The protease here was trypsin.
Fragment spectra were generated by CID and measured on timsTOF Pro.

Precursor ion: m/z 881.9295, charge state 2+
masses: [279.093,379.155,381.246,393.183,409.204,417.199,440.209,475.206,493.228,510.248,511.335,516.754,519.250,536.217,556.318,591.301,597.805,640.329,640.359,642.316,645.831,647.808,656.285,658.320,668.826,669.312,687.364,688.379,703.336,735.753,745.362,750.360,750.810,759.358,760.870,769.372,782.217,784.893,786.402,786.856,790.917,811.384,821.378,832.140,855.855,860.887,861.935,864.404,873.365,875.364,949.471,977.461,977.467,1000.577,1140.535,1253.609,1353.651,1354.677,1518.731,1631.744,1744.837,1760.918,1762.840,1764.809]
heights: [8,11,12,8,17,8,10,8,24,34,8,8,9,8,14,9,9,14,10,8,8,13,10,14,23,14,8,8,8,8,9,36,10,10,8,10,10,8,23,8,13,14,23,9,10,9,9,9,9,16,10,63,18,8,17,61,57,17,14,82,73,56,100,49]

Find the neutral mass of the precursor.
That works out to 1761.844 Da: (m/z − 1.00728) × 2.

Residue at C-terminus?
L/I (leucine or isoleucine).

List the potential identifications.
RTVDEGYGVYLTYNL
Assignment confidence: very high, 99%
Runners-up: none

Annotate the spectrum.
y3 (409.20), y4-NH3 (493.23), y4 (510.25), b6 (658.32), b12-H2O++ (668.83), b12-NH3++ (669.31), b13-H2O++ (750.36), b13++ (759.36), y6-NH3 (769.37), y6 (786.40), b7 (821.38), a9 (949.47), b9 (977.47), b10 (1140.54), b11 (1253.61), b12 (1354.68), b14 (1631.74)

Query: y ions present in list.
y3, y4 and y6.

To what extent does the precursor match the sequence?
Calc. m/z 881.9360, error -7.3 ppm.